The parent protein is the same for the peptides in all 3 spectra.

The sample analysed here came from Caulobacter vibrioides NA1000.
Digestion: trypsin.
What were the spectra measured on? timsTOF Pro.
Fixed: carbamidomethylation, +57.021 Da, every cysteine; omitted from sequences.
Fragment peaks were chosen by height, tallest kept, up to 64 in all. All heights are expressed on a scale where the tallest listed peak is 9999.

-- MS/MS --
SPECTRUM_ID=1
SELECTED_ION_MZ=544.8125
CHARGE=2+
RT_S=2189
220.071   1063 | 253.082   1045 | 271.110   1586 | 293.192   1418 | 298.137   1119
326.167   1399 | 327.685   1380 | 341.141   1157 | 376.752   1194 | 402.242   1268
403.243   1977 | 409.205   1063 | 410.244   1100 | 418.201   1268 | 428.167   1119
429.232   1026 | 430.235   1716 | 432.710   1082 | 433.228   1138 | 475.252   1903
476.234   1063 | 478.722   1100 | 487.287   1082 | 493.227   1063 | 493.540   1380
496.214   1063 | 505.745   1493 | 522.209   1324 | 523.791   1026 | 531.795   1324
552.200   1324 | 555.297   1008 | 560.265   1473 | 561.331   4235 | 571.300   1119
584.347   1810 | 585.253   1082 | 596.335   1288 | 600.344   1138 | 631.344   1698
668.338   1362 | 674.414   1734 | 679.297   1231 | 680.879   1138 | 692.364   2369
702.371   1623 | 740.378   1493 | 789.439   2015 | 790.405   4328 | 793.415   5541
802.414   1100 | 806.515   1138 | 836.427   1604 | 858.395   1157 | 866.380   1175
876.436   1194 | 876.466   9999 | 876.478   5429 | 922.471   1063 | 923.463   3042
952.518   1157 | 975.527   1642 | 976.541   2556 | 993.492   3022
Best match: LVSDILDVSK
Match probability: 0.99
Marked peaks: y4-H2O (430.235), y5 (561.331), y6 (674.414), y7 (789.439), y8 (876.466), y9 (975.527)

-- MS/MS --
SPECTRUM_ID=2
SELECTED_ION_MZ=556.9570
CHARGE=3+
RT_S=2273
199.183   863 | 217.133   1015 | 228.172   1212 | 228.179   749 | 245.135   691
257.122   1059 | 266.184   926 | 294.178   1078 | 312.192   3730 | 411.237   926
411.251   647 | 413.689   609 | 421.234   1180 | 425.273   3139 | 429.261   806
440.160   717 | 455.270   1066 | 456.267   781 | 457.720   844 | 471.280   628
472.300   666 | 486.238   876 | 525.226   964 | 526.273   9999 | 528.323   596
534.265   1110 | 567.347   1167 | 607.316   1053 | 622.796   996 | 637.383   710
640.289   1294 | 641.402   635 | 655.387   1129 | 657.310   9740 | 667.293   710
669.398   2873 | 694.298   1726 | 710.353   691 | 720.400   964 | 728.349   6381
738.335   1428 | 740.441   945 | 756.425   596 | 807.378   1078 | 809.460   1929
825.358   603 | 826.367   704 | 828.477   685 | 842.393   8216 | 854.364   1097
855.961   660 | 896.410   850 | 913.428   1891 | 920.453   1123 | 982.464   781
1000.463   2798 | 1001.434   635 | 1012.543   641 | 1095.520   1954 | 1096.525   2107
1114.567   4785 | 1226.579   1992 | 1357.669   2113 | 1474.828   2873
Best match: TPIIMLSANAMDVHR
Match probability: 0.99
Marked peaks: int. ANA (257.122), b3-H2O (294.178), b3 (312.192), y3 (411.251), b4 (425.273), int. PIIM (455.270), y4 (526.273), y11^2 (622.796), y5-NH3 (640.289), a6 (641.402), int. PIIMLS (655.387), y5 (657.310), b6 (669.398), y6-H2O (710.353), y6 (728.349), b7 (756.425), b8-H2O (809.460), y7-NH3 (825.358), y7 (842.393), y8-NH3 (896.410), y8 (913.428), y9-H2O (982.464), y9 (1000.463), b10 (1012.543), y10-H2O (1095.520), y10-NH3 (1096.525), y11-H2O (1226.579), b13 (1357.669)

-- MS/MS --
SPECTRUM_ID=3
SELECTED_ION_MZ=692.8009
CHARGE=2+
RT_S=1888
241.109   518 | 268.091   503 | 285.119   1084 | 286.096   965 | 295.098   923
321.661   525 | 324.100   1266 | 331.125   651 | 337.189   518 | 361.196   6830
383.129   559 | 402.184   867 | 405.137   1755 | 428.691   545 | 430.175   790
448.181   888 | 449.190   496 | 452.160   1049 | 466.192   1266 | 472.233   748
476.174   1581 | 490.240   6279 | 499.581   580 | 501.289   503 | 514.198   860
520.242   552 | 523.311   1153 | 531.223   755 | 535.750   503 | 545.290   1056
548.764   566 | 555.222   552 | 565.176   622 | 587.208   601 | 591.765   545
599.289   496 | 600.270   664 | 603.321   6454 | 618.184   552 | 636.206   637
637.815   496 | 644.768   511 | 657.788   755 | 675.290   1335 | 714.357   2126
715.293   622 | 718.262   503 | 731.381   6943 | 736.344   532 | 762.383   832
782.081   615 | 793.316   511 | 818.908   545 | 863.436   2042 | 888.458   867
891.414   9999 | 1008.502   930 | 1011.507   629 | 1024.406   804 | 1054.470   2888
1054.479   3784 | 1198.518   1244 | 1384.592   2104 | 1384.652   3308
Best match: ADGSYCQLEWR
Match probability: 0.99
Marked peaks: int. YC (324.100), b4 (331.125), y2 (361.196), int. YCQ (452.160), y3-H2O (472.233), b5-H2O (476.174), y3 (490.240), int. CQLE (531.223), y4 (603.321), b6-H2O (636.206), y5-NH3 (714.357), y5 (731.381), y6 (891.414), b9 (1024.406), y7 (1054.479), y9 (1198.518), prec (1384.592)

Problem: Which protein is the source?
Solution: Sensory/regulatory protein RpfC (CCNA_02752, A0A0H3CD08).

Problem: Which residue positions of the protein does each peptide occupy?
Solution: ADGSYCQLEWR (272-282), LVSDILDVSK (372-381), TPIIMLSANAMDVHR (645-659).

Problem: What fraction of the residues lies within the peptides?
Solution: 36 of the 690 residues, or 5%.